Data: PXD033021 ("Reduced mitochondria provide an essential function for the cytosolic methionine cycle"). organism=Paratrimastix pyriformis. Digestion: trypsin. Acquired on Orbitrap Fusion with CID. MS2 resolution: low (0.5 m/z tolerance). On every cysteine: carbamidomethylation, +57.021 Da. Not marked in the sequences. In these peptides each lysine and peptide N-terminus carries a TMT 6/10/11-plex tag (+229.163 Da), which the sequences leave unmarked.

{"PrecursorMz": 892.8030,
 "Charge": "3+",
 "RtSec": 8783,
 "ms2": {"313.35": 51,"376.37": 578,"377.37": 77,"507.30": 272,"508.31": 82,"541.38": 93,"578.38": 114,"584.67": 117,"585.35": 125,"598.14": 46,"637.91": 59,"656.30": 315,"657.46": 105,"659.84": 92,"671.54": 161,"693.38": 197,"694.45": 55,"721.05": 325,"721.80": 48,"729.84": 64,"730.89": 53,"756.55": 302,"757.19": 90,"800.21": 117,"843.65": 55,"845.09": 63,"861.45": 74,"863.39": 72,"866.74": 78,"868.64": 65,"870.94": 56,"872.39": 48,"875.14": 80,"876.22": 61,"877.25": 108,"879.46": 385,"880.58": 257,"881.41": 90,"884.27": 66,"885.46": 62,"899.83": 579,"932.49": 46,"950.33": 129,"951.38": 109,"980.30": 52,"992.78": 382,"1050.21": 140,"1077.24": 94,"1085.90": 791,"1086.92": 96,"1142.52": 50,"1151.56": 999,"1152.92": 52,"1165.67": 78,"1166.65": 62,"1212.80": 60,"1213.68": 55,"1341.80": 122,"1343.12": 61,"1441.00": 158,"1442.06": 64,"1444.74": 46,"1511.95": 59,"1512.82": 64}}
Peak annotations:
376.37,y1
377.37,y1 isotope
507.30,y2
508.31,y2 isotope
541.38,b9²⁺
578.38,y3
585.35,b4
656.30,b5
657.46,b5 isotope
659.84,y10-NH3²⁺ or y10-H2O²⁺
671.54,b11²⁺
693.38,y4
694.45,y4 isotope
721.05,b12²⁺
756.55,b13²⁺
800.21,b14²⁺
861.45,y5-H2O
879.46,y5
880.58,y5 isotope
899.83,b16²⁺
932.49,y6-H2O
950.33,y6
992.78,b17²⁺
1050.21,b18²⁺
1085.90,b19²⁺
1151.56,b20²⁺
1165.67,y8
1166.65,y8 isotope
1212.80,b10
1213.68,b10 isotope
1341.80,b11
1441.00,b12
1442.06,b12 isotope
1511.95,b13
1512.82,b13 isotope
Peptide candidates:
1) GAVQAPLNTMEVASQAWDAMK | confident, 99%
Theoretical neutral mass: 2675.3817 Da
Mass error: +2.0 ppm
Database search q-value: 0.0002
Taxon: Paratrimastix pyriformis
Observed mass: 2675.387 Da